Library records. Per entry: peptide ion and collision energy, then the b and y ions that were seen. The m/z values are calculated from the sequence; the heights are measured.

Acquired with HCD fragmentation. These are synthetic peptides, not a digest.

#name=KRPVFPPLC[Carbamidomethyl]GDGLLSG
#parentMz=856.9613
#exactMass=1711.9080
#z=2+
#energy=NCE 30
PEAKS
163.071/11 [y_2]
276.155/12 [y_3]
285.203/22 [b_2]
481.325/11 [b_4]
548.310/9 [b_9++]
618.309/2 [y_7]
628.393/80 [b_5]
634.334/15 [b_11++]
662.845/66 [b_12++]
719.387/100 [b_13++]
725.446/15 [b_6]
775.929/81 [b_14++]
778.340/5 [y_8]
819.445/28 [b_15++]
822.498/3 [b_7]
935.583/19 [b_8]
988.477/3 [y_10]
1085.530/40 [y_11]
1095.613/4 [b_9]
1152.635/2 [b_10]
1232.598/3 [y_12]
1267.662/8 [b_11]
1324.683/10 [b_12]
1428.719/3 [y_14]
1437.767/9 [b_13]

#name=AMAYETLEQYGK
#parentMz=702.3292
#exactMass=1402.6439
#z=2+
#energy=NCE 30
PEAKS
147.113/17 [y_1]
203.085/100 [b_2]
204.134/19 [y_2]
274.122/66 [b_3]
367.198/23 [y_3]
437.185/3 [b_4]
495.256/24 [y_4]
565.772/3 [y_9++]
624.299/32 [y_5]
737.383/27 [y_6]
838.430/71 [y_7]
967.473/82 [y_8]
1130.536/67 [y_9]
1201.573/68 [y_10]

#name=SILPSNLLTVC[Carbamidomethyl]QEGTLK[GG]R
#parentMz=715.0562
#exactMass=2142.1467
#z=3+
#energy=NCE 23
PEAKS
175.119/2 [y_1]
201.123/31 [b_2]
314.207/15 [b_3]
417.257/1 [y_2]
553.275/2 [y_8++]
602.809/1 [y_9++]
653.333/2 [y_10++]
688.410/5 [y_5]
709.875/3 [y_11++]
725.419/1 [b_7]
766.417/1 [y_12++]
817.453/2 [y_6]
823.438/2 [y_13++]
838.503/1 [b_8]
866.954/3 [y_14++]
915.481/100 [y_15++]
945.511/2 [y_7]
972.023/30 [y_16++]
1105.542/3 [y_8]
1204.610/1 [y_9]
1305.658/2 [y_10]

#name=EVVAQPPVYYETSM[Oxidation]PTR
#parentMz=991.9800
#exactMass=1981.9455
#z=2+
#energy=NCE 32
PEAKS
175.119/5 [y_1]
229.118/73 [b_2]
328.187/47 [b_3]
373.219/12 [y_3]
399.224/24 [b_4]
520.255/3 [y_4]
527.282/6 [b_5]
607.287/5 [y_5]
624.335/2 [b_6]
680.316/9 [y_11++]
708.334/9 [y_6]
728.842/100 [y_12++]
837.377/8 [y_7]
1000.440/15 [y_8]
1163.504/17 [y_9]
1262.572/3 [y_10]
1359.625/15 [y_11]
1376.673/3 [b_12]
1456.678/79 [y_12]
1584.736/3 [y_13]
1655.773/3 [y_14]

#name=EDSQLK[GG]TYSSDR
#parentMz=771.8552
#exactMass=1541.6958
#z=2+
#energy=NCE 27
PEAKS
175.119/8 [y_1]
245.077/5 [b_2]
290.146/4 [y_2]
332.109/2 [b_3]
377.178/11 [y_3]
460.167/14 [b_4]
464.210/30 [y_4]
485.733/3 [y_7++]
542.275/9 [y_8++]
573.251/14 [b_5]
606.304/6 [y_9++]
627.273/34 [y_5]
649.820/29 [y_10++]
707.334/6 [y_11++]
728.321/100 [y_6]
815.389/13 [b_6]
916.437/4 [b_7]
970.459/74 [y_7]
1079.500/4 [b_8]
1083.543/39 [y_8]
1166.532/1 [b_9]
1211.601/5 [y_9]
1298.634/3 [y_10]
1368.591/1 [b_11]

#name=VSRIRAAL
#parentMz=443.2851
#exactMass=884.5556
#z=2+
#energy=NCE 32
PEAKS
132.102/92 [y_1]
187.108/25 [b_2]
203.139/36 [y_2]
274.176/6 [y_3]
306.701/67 [b_5++]
342.219/25 [b_6++]
343.209/28 [b_3]
350.235/14 [y_6++]
377.738/100 [b_7++]
393.751/28 [y_7++]
430.277/33 [y_4]
456.293/6 [b_4]
543.361/75 [y_5]
683.431/25 [b_6]

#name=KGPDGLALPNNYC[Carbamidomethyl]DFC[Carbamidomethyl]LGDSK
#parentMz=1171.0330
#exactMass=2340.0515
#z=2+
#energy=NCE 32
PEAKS
147.113/8 [y_1]
186.124/2 [b_2]
234.145/53 [y_2]
349.172/10 [y_3]
398.203/41 [b_4]
406.193/38 [y_4]
455.225/5 [b_5]
519.277/24 [y_5]
568.309/26 [b_6]
620.820/2 [b_12++]
639.346/38 [b_7]
679.308/28 [y_6]
752.430/100 [b_8]
758.348/2 [b_14++]
795.322/3 [y_13++]
826.376/30 [y_7]
831.883/1 [b_15++]
849.483/3 [b_9]
941.403/12 [y_8]
963.526/5 [b_10]
996.951/1 [b_18++]
1077.569/6 [b_11]
1097.980/1 [b_20++]
1101.434/14 [y_9]
1106.985/2 [y_20++]
1240.632/6 [b_12]
1264.497/8 [y_10]
1378.540/6 [y_11]
1400.663/3 [b_13]
1492.583/4 [y_12]
1515.690/7 [b_14]
1589.636/56 [y_13]
1662.758/3 [b_15]
1702.720/8 [y_14]
1773.757/6 [y_15]
1822.789/2 [b_16]
1935.873/2 [b_17]

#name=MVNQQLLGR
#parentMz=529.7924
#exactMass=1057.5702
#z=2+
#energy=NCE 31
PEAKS
175.119/11 [y_1]
231.116/24 [b_2]
232.140/28 [y_2]
345.159/6 [b_3]
345.224/22 [y_3]
357.716/2 [y_6++]
414.738/6 [y_7++]
458.309/24 [y_4]
464.272/2 [y_8++]
473.218/4 [b_4]
586.367/31 [y_5]
601.276/3 [b_5]
714.426/25 [y_6]
828.469/100 [y_7]
927.537/13 [y_8]

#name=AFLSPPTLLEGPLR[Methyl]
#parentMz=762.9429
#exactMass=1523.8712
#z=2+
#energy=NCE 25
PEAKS
219.113/12 [b_2]
332.197/7 [b_3]
419.229/10 [b_4]
456.293/1 [y_4]
505.306/2 [y_9++]
516.282/1 [b_5]
553.832/100 [y_10++]
585.336/1 [y_5]
597.348/11 [y_11++]
698.420/3 [y_6]
1009.604/11 [y_9]
1106.657/38 [y_10]
1193.689/13 [y_11]
1306.773/2 [y_12]

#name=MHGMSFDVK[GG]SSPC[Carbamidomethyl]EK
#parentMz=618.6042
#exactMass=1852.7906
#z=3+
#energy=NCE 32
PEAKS
147.113/9 [y_1]
269.107/51 [b_2]
276.155/6 [y_2]
326.128/16 [b_3]
436.186/9 [y_3]
457.169/8 [b_4]
475.224/14 [y_7++]
524.758/6 [y_8++]
533.239/68 [y_4]
544.201/10 [b_5]
620.271/31 [y_5]
691.269/8 [b_6]
707.303/100 [y_6]
793.353/3 [y_13++]
806.296/44 [b_7]
861.882/3 [y_14++]
905.364/26 [b_8]
949.441/28 [y_7]
1048.509/4 [y_8]
1163.536/5 [y_9]

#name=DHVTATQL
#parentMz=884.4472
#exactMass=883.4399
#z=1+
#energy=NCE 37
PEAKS
253.093/100 [b_2]
352.162/33 [b_3]
453.209/9 [b_4]
524.246/3 [b_5]
625.294/2 [b_6]

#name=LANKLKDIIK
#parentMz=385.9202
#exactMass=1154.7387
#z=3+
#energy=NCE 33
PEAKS
147.113/100 [y_1]
185.128/8 [b_2]
260.197/21 [y_2]
299.171/2 [b_3]
373.281/11 [y_3]
392.240/8 [b_7++]
427.266/14 [b_4]
429.295/5 [y_7++]
486.316/14 [y_8++]
521.835/27 [y_9++]
540.350/4 [b_5]
616.403/27 [y_5]
729.487/25 [y_6]
783.472/14 [b_7]
857.582/9 [y_7]
896.556/5 [b_8]

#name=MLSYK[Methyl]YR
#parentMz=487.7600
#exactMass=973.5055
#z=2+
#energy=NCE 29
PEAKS
175.119/24 [y_1]
245.132/24 [b_2]
322.182/2 [y_4++]
332.164/5 [b_3]
338.182/10 [y_2]
365.698/28 [y_5++]
422.240/32 [y_6++]
643.356/16 [y_4]
730.388/100 [y_5]
843.472/23 [y_6]

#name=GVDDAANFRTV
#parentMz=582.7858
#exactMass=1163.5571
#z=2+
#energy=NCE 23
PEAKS
118.086/2 [y_1]
157.097/38 [b_2]
219.134/18 [y_2]
272.124/23 [b_3]
375.235/24 [y_3]
387.151/16 [b_4]
389.714/2 [y_7++]
458.188/26 [b_5]
473.723/2 [b_9++]
504.741/15 [y_9++]
522.303/34 [y_4]
524.246/6 [b_10++]
529.225/16 [b_6]
554.275/3 [y_10++]
636.346/71 [y_5]
643.268/5 [b_7]
707.383/98 [y_6]
778.421/42 [y_7]
790.337/9 [b_8]
893.448/36 [y_8]
946.438/16 [b_9]
1008.474/100 [y_9]
1047.485/4 [b_10]